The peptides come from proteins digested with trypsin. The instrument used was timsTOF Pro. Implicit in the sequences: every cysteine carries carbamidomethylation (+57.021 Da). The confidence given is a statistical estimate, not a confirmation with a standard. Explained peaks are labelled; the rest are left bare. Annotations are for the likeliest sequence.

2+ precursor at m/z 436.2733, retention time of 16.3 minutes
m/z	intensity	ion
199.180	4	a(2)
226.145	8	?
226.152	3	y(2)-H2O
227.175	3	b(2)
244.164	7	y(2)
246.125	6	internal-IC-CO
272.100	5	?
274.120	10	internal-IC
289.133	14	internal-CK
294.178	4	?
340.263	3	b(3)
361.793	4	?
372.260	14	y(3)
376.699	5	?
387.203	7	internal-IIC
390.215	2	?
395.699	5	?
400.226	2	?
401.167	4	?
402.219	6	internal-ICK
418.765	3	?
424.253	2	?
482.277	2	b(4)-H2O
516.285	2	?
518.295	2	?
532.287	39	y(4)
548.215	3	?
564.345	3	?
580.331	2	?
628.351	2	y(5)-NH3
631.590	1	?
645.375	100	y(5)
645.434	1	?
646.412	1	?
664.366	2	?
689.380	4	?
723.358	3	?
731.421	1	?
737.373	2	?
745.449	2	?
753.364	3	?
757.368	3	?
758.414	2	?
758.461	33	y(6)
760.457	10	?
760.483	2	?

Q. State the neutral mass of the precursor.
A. Neutral mass = 2 × (m/z − 1.00728) = 870.532 Da.

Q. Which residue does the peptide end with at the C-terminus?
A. Lysine (K).

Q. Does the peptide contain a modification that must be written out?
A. No modifications to list.

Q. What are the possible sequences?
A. IIICKPK
Estimated probability: 0.99

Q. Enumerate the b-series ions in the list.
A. b2 and b3.

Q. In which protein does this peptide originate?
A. YokE-like PH domain-containing protein (BKM63_07825, A0A1J7CMK0), residues 60 to 66 (shared; other genes: 1).

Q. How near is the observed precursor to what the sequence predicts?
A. Theory gives m/z 436.2753; the error is then -4.6 ppm.

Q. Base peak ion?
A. The m/z 645.375 peak is y(5), meaning the last 5 residues (ICKPK), charge 1+.